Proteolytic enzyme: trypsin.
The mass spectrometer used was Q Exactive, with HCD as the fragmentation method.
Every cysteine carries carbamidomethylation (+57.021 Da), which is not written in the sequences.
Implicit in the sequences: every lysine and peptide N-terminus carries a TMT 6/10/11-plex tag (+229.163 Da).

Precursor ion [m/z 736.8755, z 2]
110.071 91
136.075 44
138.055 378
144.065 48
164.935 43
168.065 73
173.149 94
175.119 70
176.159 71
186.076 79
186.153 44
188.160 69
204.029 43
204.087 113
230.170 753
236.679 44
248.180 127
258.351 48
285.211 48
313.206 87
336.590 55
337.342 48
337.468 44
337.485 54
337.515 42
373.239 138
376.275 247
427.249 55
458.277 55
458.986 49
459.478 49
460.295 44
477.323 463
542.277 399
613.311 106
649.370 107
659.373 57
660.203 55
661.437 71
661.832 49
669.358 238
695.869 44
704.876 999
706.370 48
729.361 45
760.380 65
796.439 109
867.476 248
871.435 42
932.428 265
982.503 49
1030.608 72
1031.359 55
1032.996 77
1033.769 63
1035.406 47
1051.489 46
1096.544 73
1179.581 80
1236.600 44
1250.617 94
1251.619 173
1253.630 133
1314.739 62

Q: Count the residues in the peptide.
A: Length: 9 residues.

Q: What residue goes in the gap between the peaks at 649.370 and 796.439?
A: The spacing of 147.069 matches phenylalanine (F), whose residue mass is 147.068.

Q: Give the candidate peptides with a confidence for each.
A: M[+15.9949]NDAFGDTK
Estimated confidence: 99%

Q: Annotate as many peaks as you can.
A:
376.275 → y1
477.323 → y2
649.370 → y4
796.439 → y5
867.476 → y6
982.503 → y7
1096.544 → y8
460.295 → y2-17
427.249 → b2-64
542.277 → b3-64
613.311 → b4-64
760.380 → b5-64
932.428 → b7-64
704.876 → prec-64(2+)
230.170 → intact tag

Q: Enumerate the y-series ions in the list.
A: y1, y2, y4, y5, y6, y7 and y8.

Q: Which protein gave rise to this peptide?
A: Transcription intermediary factor 1-beta (Trim28, Q62318), residues 796 to 804.